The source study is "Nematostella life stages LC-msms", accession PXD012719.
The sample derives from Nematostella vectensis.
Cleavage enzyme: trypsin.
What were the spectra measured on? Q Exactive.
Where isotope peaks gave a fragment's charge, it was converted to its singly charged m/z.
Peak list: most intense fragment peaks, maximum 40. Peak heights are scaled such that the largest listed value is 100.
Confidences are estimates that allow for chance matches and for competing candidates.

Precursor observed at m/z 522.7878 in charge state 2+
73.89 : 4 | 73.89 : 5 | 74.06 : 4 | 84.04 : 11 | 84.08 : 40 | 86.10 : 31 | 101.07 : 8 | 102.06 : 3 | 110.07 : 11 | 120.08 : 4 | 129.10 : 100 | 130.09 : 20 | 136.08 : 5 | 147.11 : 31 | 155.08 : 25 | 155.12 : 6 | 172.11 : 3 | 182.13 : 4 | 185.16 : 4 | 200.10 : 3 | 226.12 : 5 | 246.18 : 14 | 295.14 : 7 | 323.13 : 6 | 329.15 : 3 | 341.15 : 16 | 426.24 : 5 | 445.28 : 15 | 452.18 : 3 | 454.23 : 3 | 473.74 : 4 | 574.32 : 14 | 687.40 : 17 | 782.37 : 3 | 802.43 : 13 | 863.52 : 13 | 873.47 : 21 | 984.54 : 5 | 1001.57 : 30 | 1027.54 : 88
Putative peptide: (carb)-KADLEAQVK
Chance of being right: 90%
Other contenders: none
Mass error: -0.1 ppm
Share of listed intensity explained: 61%
Cleavages seen: 7 of 8
Source protein: Myosin motor domain-containing protein (NEMVEDRAFT_v1g60683, A7RUF8)
Location: 194-202
Taxon: Nematostella vectensis
Neutral mass: 1043.561 Da
Residues whose order the peaks leave open: A6-Q7
Matched peaks: 129.10 (y1-H2O+); 84.08 (imm K-NH3); 147.11 (y1+); 86.10 (imm L/I); 873.47 (y8+); 130.09 (y1-NH3+); 687.40 (y6+); 341.15 (b3-NH3+); 445.28 (y4+); 246.18 (y2+); 574.32 (y5+); 802.43 (y7+); 84.04 (imm E-H2O); 101.07 (imm Q); 226.12 (b2-NH3+); 454.23 (b4-NH3+); 329.15 (int EAQ); 172.11 (b1+); 102.06 (imm E); 782.37 (b7-NH3+)